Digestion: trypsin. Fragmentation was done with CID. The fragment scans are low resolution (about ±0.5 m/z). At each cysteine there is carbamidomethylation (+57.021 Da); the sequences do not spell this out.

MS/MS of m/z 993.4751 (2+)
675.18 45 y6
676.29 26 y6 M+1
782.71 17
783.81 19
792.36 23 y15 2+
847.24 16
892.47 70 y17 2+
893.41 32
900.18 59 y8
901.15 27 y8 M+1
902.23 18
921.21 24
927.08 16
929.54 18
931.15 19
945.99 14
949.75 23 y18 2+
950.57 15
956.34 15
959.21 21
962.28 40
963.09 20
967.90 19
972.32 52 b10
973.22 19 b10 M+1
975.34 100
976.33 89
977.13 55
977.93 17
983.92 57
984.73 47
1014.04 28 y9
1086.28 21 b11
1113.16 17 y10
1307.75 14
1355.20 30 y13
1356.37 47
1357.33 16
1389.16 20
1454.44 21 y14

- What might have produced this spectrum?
  #1 SDSLEVGNAVNPKPSDNDK (firm)

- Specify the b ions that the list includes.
  b10 and b11.

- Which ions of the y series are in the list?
  y6, y8, y9, y10, y13, y14, y15, y17 and y18.